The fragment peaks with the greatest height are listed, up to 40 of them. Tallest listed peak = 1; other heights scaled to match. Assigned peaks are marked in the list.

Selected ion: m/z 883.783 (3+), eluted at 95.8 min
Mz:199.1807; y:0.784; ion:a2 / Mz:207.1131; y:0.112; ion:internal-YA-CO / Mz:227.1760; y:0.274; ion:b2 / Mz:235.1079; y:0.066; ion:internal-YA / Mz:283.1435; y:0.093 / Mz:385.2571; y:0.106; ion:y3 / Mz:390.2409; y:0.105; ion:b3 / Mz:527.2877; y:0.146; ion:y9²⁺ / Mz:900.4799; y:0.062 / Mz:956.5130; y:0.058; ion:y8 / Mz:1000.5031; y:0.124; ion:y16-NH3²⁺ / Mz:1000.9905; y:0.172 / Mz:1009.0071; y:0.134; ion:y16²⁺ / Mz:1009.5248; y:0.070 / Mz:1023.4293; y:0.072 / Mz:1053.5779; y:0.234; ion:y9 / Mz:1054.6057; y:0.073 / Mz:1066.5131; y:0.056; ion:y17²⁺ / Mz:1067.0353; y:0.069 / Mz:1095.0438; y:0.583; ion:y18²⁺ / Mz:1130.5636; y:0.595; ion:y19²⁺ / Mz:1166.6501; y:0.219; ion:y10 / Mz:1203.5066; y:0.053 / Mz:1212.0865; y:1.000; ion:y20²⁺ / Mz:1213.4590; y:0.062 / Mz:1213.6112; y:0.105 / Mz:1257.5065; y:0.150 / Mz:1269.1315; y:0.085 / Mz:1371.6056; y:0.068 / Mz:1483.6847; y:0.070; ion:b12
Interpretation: LIYAGDW[Dioxidation]TRPYDLPSEQNIPLR
Assignment confidence: 35%
Not ruled out: n/a

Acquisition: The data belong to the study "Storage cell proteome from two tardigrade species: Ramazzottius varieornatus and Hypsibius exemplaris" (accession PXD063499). Organisms in this study: Ramazzottius varieornatus and Hypsibius exemplaris. The sample: material: storage cells; treatment: starved 48 h. Digestion of the proteins employed trypsin. The peptide ions were fragmented by HCD; the mass spectrometer was Orbitrap Exploris 480.